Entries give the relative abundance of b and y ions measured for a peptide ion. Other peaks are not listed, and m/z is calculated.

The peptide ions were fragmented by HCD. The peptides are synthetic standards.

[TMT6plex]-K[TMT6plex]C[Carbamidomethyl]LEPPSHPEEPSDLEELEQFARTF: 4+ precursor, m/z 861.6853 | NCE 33
picco 166.09 int. 2 = y_1
picco 267.13 int. 4 = y_2
picco 294.22 int. 2 = b_1²⁺
picco 374.23 int. 3 = b_2²⁺
picco 385.20 int. 4 = y_6²⁺
picco 423.24 int. 14 = y_3
picco 430.78 int. 5 = b_3²⁺
picco 469.93 int. 12 = b_8³⁺
picco 494.27 int. 19 = y_4
picco 495.30 int. 46 = b_4²⁺
picco 502.28 int. 2 = b_9³⁺
picco 543.82 int. 20 = b_5²⁺
picco 545.30 int. 49 = b_10³⁺
picco 587.43 int. 2 = b_1
picco 588.31 int. 78 = b_11³⁺
picco 592.35 int. 3 = b_6²⁺
picco 620.66 int. 11 = b_12³⁺
picco 635.87 int. 53 = b_7²⁺
picco 641.34 int. 25 = y_5
picco 649.67 int. 6 = b_13³⁺
picco 688.02 int. 74 = b_14³⁺
picco 704.39 int. 100 = b_8²⁺
picco 725.71 int. 21 = b_15³⁺
picco 747.46 int. 1 = b_2
picco 768.72 int. 33 = b_16³⁺
picco 769.40 int. 47 = y_6
picco 811.74 int. 39 = b_17³⁺
picco 817.44 int. 12 = b_10²⁺
picco 841.41 int. 8 = y_14²⁺
picco 849.43 int. 8 = b_18³⁺
picco 860.54 int. 2 = b_3
picco 881.96 int. 28 = b_11²⁺
picco 892.45 int. 5 = b_19³⁺
picco 898.44 int. 33 = y_7
picco 935.13 int. 2 = b_20³⁺
picco 989.59 int. 24 = b_4
picco 1011.53 int. 20 = y_8
picco 1018.98 int. 9 = y_17²⁺
picco 1031.52 int. 8 = b_14²⁺
picco 1088.06 int. 4 = b_15²⁺
picco 1140.57 int. 19 = y_9
picco 1152.58 int. 5 = b_16²⁺
picco 1217.10 int. 7 = b_17²⁺
picco 1228.07 int. 2 = y_21²⁺
picco 1269.61 int. 15 = y_10
picco 1273.65 int. 2 = b_18²⁺
picco 1382.70 int. 8 = y_11
picco 1407.78 int. 2 = b_8
picco 1497.72 int. 3 = y_12
picco 1584.75 int. 2 = y_13
picco 1681.81 int. 10 = y_14

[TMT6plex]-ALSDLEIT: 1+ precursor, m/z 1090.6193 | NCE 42
picco 301.21 int. 58 = b_1
picco 414.29 int. 20 = b_2
picco 501.32 int. 13 = b_3
picco 616.35 int. 100 = b_4
picco 729.43 int. 11 = b_5
picco 858.48 int. 7 = b_6

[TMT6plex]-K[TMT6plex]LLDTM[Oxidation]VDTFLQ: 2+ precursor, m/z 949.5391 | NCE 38
picco 147.08 int. 43 = y_1
picco 260.16 int. 24 = y_2
picco 407.23 int. 2 = y_3
picco 587.43 int. 19 = b_1
picco 588.86 int. 49 = b_6²⁺
picco 638.39 int. 20 = b_7²⁺
picco 695.90 int. 100 = b_8²⁺
picco 700.51 int. 6 = b_2
picco 746.43 int. 46 = b_9²⁺
picco 813.60 int. 10 = b_3
picco 819.96 int. 7 = b_10²⁺
picco 876.50 int. 2 = b_11²⁺
picco 928.62 int. 28 = b_4
picco 1029.67 int. 8 = b_5
picco 1176.71 int. 4 = b_6
picco 1275.77 int. 1 = b_7
picco 1390.80 int. 2 = b_8
picco 1491.85 int. 1 = b_9

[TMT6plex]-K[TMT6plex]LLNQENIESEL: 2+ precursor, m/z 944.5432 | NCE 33
picco 261.14 int. 2 = y_2
picco 348.18 int. 2 = y_3
picco 477.22 int. 2 = y_4
picco 587.43 int. 9 = b_1
picco 590.30 int. 1 = y_5
picco 592.87 int. 28 = b_6²⁺
picco 649.90 int. 100 = b_7²⁺
picco 700.51 int. 4 = b_2
picco 706.44 int. 46 = b_8²⁺
picco 770.96 int. 65 = b_9²⁺
picco 813.60 int. 6 = b_3
picco 814.47 int. 21 = b_10²⁺
picco 879.00 int. 19 = b_11²⁺
picco 1055.70 int. 3 = b_5
picco 1184.74 int. 4 = b_6
picco 1298.78 int. 5 = b_7
picco 1411.87 int. 2 = b_8
picco 1540.91 int. 1 = b_9

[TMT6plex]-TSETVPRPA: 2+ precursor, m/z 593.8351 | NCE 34
picco 187.11 int. 32 = y_2
picco 331.22 int. 13 = b_1
picco 418.25 int. 4 = b_2
picco 440.26 int. 14 = y_4
picco 500.78 int. 100 = b_7²⁺
picco 539.33 int. 4 = y_5
picco 547.29 int. 20 = b_3
picco 549.31 int. 9 = b_8²⁺
picco 640.38 int. 19 = y_6
picco 648.34 int. 22 = b_4
picco 747.41 int. 37 = b_5
picco 769.42 int. 3 = y_7
picco 844.46 int. 1 = b_6
picco 856.45 int. 12 = y_8

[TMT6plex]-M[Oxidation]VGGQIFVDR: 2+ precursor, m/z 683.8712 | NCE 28
picco 175.12 int. 100 = y_1
picco 290.15 int. 3 = y_2
picco 377.21 int. 22 = b_1
picco 389.21 int. 2 = y_3
picco 476.27 int. 7 = b_2
picco 533.30 int. 4 = b_3
picco 536.28 int. 4 = y_4
picco 718.38 int. 9 = b_5
picco 777.43 int. 3 = y_6
picco 831.46 int. 12 = b_6
picco 834.45 int. 3 = y_7
picco 891.47 int. 17 = y_8
picco 978.53 int. 6 = b_7
picco 990.54 int. 17 = y_9
picco 1192.62 int. 18 = b_9

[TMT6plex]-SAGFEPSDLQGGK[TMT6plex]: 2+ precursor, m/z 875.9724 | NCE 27
picco 317.20 int. 33 = b_1
picco 376.28 int. 14 = y_1
picco 388.24 int. 35 = b_2
picco 433.30 int. 15 = y_2
picco 445.26 int. 23 = b_3
picco 490.32 int. 46 = y_3
picco 515.79 int. 7 = y_8²⁺
picco 592.33 int. 32 = b_4
picco 618.38 int. 18 = y_4
picco 717.87 int. 2 = y_12²⁺
picco 721.37 int. 100 = b_5
picco 731.46 int. 68 = y_5
picco 818.42 int. 2 = b_6
picco 846.49 int. 6 = y_6
picco 905.46 int. 3 = b_7
picco 933.52 int. 3 = y_7
picco 1020.48 int. 32 = b_8
picco 1030.57 int. 52 = y_8
picco 1133.57 int. 4 = b_9
picco 1159.62 int. 7 = y_9
picco 1261.63 int. 4 = b_10
picco 1306.68 int. 2 = y_10
picco 1318.65 int. 1 = b_11
picco 1363.71 int. 4 = y_11
picco 1375.67 int. 1 = b_12
picco 1434.74 int. 2 = y_12

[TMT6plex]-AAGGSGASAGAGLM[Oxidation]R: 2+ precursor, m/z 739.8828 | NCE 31
picco 301.21 int. 100 = b_1
picco 372.24 int. 65 = b_2
picco 429.27 int. 20 = b_3
picco 486.29 int. 15 = b_4
picco 563.30 int. 4 = y_5
picco 573.32 int. 17 = b_5
picco 620.32 int. 4 = y_6
picco 630.34 int. 12 = b_6
picco 691.36 int. 5 = y_7
picco 701.38 int. 25 = b_7
picco 778.39 int. 5 = y_8
picco 788.41 int. 17 = b_8
picco 859.45 int. 15 = b_9
picco 906.45 int. 4 = y_10
picco 916.47 int. 8 = b_10
picco 987.51 int. 4 = b_11
picco 993.48 int. 4 = y_11
picco 1044.53 int. 10 = b_12
picco 1050.50 int. 4 = y_12
picco 1107.52 int. 10 = y_13
picco 1178.56 int. 13 = y_14

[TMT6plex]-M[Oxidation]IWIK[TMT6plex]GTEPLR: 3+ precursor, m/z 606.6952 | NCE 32
picco 175.12 int. 75 = y_1
picco 385.26 int. 100 = y_3
picco 664.90 int. 25 = y_9²⁺
picco 717.41 int. 100 = b_8²⁺
picco 721.44 int. 50 = y_10²⁺
picco 822.48 int. 50 = b_10²⁺

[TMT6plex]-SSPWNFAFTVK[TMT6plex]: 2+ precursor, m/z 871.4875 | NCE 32
picco 317.20 int. 23 = b_1
picco 376.28 int. 100 = y_1
picco 404.23 int. 50 = b_2
picco 471.29 int. 2 = y_6²⁺
picco 475.34 int. 27 = y_2
picco 501.29 int. 1 = b_3
picco 576.39 int. 30 = y_3
picco 669.87 int. 2 = y_9²⁺
picco 687.37 int. 10 = b_4
picco 713.39 int. 2 = y_10²⁺
picco 723.46 int. 28 = y_4
picco 794.50 int. 26 = y_5
picco 801.41 int. 22 = b_5
picco 941.57 int. 16 = y_6
picco 948.48 int. 17 = b_6
picco 1019.51 int. 17 = b_7
picco 1055.61 int. 13 = y_7
picco 1166.58 int. 11 = b_8
picco 1241.69 int. 3 = y_8
picco 1267.63 int. 12 = b_9
picco 1338.74 int. 23 = y_9
picco 1366.70 int. 16 = b_10
picco 1425.77 int. 6 = y_10